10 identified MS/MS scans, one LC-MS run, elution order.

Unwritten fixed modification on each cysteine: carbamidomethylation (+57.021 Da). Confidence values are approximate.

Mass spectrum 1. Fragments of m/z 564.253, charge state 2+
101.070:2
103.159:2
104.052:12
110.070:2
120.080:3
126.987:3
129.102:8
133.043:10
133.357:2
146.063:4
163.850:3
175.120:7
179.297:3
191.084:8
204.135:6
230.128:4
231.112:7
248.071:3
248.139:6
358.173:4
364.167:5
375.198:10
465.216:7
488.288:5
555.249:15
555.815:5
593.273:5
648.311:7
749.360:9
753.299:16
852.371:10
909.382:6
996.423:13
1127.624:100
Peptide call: QFVCQTCGK, probability 0.99
Fragment annotation:
a1: 101.070
immonium F: 120.080
y1-H2O: 129.102
immonium C(cam): 133.043
y2: 204.135
a2: 248.139
b3-NH3: 358.173
y3: 364.167
b3: 375.198
y4: 465.216
prec-H2O++: 555.249
y5: 593.273
y6: 753.299
y7: 852.371

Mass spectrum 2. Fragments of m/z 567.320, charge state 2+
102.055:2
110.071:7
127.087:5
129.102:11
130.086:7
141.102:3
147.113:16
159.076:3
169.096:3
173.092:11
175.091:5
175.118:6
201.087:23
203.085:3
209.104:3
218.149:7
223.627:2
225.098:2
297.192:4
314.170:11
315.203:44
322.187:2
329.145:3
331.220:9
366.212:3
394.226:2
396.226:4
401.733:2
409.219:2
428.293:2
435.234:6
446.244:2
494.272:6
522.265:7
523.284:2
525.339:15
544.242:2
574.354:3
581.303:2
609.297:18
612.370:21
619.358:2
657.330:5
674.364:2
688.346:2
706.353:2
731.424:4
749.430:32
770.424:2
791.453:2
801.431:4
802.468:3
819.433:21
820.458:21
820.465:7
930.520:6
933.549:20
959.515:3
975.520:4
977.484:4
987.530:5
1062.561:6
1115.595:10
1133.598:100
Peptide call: AELAHSPLPAK, probability 0.99
Fragment annotation:
immonium E: 102.055
immonium H: 110.071
y1-H2O: 129.102
y1-NH3: 130.086
internal-PA-CO: 141.102
y1: 147.113
internal-PA: 169.096
a2: 173.092
b2: 201.087
internal-AH: 209.104
y2: 218.149
internal-HS: 225.098
y3-H2O: 297.192
b3: 314.170
y3: 315.203
internal-LAH: 322.187
y7-H2O++: 366.212
y8-H2O++: 401.733
internal-LAHS: 409.219
internal-HSPL: 435.234
a5: 494.272
b5: 522.265
y10-NH3++: 523.284
y5: 525.339
a6: 581.303
b6: 609.297
y6: 612.370
b7-H2O: 688.346
b7: 706.353
y7-H2O: 731.424
y7: 749.430
b8-H2O: 801.431
b8: 819.433
y8: 820.465
y9: 933.549
b10: 987.530

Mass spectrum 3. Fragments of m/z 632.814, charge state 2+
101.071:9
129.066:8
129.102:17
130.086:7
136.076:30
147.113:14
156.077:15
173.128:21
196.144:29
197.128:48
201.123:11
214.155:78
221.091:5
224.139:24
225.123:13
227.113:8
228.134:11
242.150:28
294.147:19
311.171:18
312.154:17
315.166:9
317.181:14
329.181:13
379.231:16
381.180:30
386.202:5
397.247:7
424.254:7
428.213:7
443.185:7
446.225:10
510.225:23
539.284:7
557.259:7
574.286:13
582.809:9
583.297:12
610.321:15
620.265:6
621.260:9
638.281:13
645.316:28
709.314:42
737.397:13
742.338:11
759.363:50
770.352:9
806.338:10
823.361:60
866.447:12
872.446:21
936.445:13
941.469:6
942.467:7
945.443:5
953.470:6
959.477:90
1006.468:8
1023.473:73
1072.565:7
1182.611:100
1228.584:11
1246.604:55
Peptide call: QLSLNAQESM[Oxidation]K, probability 0.99
Fragment annotation:
a1: 101.071
y1-H2O: 129.102
y1-NH3: 130.086
y1: 147.113
internal-LS-CO: 173.128
internal-LS: 201.123
a2: 214.155
b2-H2O: 224.139
b2-NH3: 225.123
internal-LN: 228.134
b2: 242.150
y2: 294.147
b3-H2O: 311.171
b3-NH3: 312.154
internal-SLN: 315.166
y3-CH4SO: 317.181
b3: 329.181
y3: 381.180
internal-SLNA: 386.202
b4-H2O: 424.254
internal-NAQE: 443.185
y4-CH4SO: 446.225
y4: 510.225
b5-NH3: 539.284
y5-CH4SO: 574.286
b6-NH3: 610.321
y5-H2O: 620.265
y5-NH3: 621.260
y5: 638.281
y6-CH4SO: 645.316
y6: 709.314
b7-H2O: 737.397
y7-CH4SO: 759.363
y7-NH3: 806.338
y7: 823.361
y8-CH4SO: 872.446
y8: 936.445
b9-H2O: 953.470
y9-CH4SO: 959.477
y9: 1023.473
y10-CH4SO: 1072.565

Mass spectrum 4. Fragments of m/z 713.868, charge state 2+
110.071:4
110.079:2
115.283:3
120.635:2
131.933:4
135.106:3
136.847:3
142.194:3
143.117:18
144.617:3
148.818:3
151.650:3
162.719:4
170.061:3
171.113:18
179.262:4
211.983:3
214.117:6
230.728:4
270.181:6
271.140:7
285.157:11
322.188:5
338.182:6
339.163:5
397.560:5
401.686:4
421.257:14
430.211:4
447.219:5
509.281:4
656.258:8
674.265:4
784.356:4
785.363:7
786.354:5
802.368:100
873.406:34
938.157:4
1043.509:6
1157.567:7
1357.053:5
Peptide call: AVVNGLAPGSNGQDK, probability 0.90
Fragment annotation:
a2: 143.117
b2: 171.113
internal-VN: 214.117
b3: 270.181
internal-VNG: 271.140
internal-NGL: 285.157
y8++: 401.686
y4: 447.219
y8-H2O: 784.356
y8: 802.368
y9: 873.406
y11: 1043.509

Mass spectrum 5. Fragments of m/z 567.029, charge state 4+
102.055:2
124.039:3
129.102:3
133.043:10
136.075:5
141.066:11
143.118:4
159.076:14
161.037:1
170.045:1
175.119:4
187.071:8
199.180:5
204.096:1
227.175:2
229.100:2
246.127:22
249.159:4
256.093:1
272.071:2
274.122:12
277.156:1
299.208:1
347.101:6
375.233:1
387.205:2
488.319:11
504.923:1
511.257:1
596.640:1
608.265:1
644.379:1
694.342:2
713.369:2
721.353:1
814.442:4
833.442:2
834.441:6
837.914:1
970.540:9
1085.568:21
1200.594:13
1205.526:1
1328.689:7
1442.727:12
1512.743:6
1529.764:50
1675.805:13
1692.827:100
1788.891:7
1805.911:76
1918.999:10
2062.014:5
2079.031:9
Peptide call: GECIIYSNKDDRPNDLSLR, probability 0.99
Fragment annotation:
immonium E: 102.055
immonium C(cam): 133.043
immonium Y: 136.075
a2: 159.076
y1: 175.119
b2: 187.071
internal-II-CO: 199.180
internal-II: 227.175
internal-CI-CO: 246.127
internal-IY-CO: 249.159
internal-CI: 274.122
internal-IY: 277.156
b3: 347.101
y3: 375.233
internal-CII: 387.205
y4: 488.319
y7: 814.442
y14-H2O++: 837.914
y8: 970.540
y9: 1085.568
y10: 1200.594
y11: 1328.689
y12: 1442.727
y13-NH3: 1512.743
y13: 1529.764
y14-NH3: 1675.805
y14: 1692.827
y15-NH3: 1788.891
y15: 1805.911
y16: 1918.999
y17-NH3: 2062.014
y17: 2079.031

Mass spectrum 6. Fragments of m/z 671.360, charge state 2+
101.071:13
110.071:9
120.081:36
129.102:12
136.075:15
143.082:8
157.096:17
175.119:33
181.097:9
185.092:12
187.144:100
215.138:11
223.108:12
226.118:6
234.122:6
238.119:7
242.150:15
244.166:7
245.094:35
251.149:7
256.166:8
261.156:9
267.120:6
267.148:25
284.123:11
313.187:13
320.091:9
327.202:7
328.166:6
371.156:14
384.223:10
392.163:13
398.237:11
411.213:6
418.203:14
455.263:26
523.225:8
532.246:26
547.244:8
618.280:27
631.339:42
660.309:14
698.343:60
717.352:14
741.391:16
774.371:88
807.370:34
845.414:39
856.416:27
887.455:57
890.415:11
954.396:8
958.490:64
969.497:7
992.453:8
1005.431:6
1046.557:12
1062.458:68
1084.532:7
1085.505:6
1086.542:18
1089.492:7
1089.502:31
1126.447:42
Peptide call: AALQALGVAEGGER, probability 0.99
Fragment annotation:
immonium Q: 101.071
b2: 143.082
y1: 175.119
internal-ALG: 242.150
b3: 256.166
internal-ALQ: 313.187
b4: 384.223
y4: 418.203
b5: 455.263
y5: 547.244
y6: 618.280
y7: 717.352
y8: 774.371
y9: 887.455
y10: 958.490
y11: 1086.542

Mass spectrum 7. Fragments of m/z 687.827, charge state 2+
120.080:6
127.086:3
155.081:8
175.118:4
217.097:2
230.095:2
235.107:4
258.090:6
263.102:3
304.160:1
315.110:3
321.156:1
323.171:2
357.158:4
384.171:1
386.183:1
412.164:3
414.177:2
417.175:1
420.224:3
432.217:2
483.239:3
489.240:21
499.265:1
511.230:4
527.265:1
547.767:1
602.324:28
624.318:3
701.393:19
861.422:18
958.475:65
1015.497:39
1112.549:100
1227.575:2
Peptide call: FDPGPCVLGQER, probability 0.99
Fragment annotation:
immonium F: 120.080
internal-PG-CO: 127.086
internal-PG: 155.081
y1: 175.118
internal-PC-CO: 230.095
a2: 235.107
internal-PC: 258.090
b2: 263.102
y2: 304.160
internal-GPC: 315.110
internal-PCV: 357.158
internal-PGPC: 412.164
internal-GPCV: 414.177
b4: 417.175
y3: 432.217
y4: 489.240
internal-PGPCV: 511.230
internal-PCVLG: 527.265
y5: 602.324
internal-PGPCVL: 624.318
y6: 701.393
y7: 861.422
y8: 958.475
y9: 1015.497
y10: 1112.549
y11: 1227.575

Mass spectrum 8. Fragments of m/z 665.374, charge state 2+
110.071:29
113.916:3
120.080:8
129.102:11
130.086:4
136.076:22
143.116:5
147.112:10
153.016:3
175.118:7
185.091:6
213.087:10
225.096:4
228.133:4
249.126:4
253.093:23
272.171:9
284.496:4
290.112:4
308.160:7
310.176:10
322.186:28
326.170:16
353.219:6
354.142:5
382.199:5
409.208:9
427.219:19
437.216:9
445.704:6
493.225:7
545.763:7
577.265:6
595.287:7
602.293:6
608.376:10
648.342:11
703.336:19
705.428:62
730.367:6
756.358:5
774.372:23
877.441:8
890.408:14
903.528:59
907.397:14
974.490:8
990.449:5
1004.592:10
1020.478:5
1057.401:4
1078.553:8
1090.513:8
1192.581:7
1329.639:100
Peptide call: DPLTPTPPPPVAK, probability 0.99
Fragment annotation:
y1-H2O: 129.102
y1-NH3: 130.086
y1: 147.112
a2: 185.091
b2: 213.087
b3-H2O: 308.160
b3: 326.170
y7++: 353.219
b4-H2O: 409.208
b4: 427.219
y6: 608.376
y7: 705.428
y9: 903.528

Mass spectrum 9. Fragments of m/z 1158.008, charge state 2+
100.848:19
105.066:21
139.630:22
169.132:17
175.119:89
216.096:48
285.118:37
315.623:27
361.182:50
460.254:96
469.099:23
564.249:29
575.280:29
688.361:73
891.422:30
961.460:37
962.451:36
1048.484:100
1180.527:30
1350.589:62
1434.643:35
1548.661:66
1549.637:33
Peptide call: SQSSSLLDM[Oxidation]GNMSASDLDVADR, probability 0.90
Fragment annotation:
y1: 175.119
b2: 216.096
b3-H2O: 285.118
y3: 361.182
y4: 460.254
y5: 575.280
y6: 688.361
y9: 961.460
y10: 1048.484
y13: 1350.589
y15-CH4SO: 1548.661

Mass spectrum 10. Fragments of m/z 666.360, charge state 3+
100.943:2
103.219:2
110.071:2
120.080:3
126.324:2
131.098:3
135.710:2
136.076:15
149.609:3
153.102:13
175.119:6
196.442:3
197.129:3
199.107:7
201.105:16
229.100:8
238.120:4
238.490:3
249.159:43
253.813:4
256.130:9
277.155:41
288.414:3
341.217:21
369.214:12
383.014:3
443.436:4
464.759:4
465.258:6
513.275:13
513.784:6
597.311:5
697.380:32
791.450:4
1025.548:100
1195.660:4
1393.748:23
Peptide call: LYVPMPTGIPHENIFIR, probability 0.90
Fragment annotation:
immonium H: 110.071
immonium F: 120.080
immonium Y: 136.076
y1: 175.119
internal-VP: 197.129
internal-PT: 199.107
internal-PM-CO: 201.105
internal-PM: 229.100
internal-PTG-H2O: 238.120
a2: 249.159
internal-PTG: 256.130
b2: 277.155
internal-PTGI: 369.214
y7++: 464.759
y8++: 513.275
y12++: 697.380
y6: 791.450
y8: 1025.548
y10: 1195.660
y12: 1393.748

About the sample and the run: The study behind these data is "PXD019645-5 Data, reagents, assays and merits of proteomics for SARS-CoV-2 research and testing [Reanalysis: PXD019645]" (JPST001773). Deep-scale proteomes of cell line models used in SARS-CoV-2 research (Calu-3, Caco-2, ACE2-transfected A549, Vero E6) and proteome changes upon viral infection of Vero E6 cells, reanalysed here. The proteins had been digested by trypsin. Instrument | Orbitrap Fusion Lumos.